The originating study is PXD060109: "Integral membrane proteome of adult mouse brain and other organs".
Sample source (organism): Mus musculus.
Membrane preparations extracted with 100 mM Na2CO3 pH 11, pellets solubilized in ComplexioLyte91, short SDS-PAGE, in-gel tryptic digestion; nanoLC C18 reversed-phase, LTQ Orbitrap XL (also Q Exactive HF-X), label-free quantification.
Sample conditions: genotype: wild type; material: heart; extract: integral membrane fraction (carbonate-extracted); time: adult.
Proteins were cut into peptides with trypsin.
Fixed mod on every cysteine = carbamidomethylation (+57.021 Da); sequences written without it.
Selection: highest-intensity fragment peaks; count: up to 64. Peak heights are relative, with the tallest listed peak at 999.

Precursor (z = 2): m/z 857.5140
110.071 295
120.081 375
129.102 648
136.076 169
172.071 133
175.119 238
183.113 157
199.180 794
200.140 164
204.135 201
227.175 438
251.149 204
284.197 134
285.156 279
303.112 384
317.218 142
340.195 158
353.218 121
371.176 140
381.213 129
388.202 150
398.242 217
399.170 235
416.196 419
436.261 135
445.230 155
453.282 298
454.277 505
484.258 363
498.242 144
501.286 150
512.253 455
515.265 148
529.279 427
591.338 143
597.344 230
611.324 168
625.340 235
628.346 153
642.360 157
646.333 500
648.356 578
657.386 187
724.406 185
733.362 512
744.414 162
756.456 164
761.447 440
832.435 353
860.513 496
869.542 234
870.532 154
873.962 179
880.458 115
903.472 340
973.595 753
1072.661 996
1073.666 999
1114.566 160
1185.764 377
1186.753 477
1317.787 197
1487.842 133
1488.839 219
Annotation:
  204.135 y2 +GK
  317.218 y3 +L
  454.277 y4 +H
  591.338 y5 +H
  648.356 y6 +G
  761.447 y7 +L
  860.513 y8 +V
  973.595 y9 +I
  1072.661 y10 +V
  1487.842 y14
  227.175 b2 +LL
  284.197 b3 +G
  398.242 b4 +N
  529.279 b5 +M
  642.360 b6 +I
  129.102 y1-H2O
  744.414 y7-NH3
  381.213 b4-NH3
  512.253 b5-NH3
  625.340 b6-NH3
  724.406 b7-NH3
  199.180 a2
  501.286 a5
  172.071 int. GN
  251.149 int. HL
  285.156 int. LGN
  303.112 int. GNM
  416.196 int. LGNM
  445.230 int. LGHH
  110.071 Imm-H
  1073.666 y10 M+1
  1488.839 y14 M+1
Peptide candidates:
* LLGNMIVIVLGHHLGK	confident, 99%
Modified residues: none
Calculated mass: 1713.0124 Da
Mass error: +0.6 ppm
Backbone bonds with an ion: 13 of 15
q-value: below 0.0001
Neutral mass: 1713.013 Da
Residues the ladder does not order: G15-K16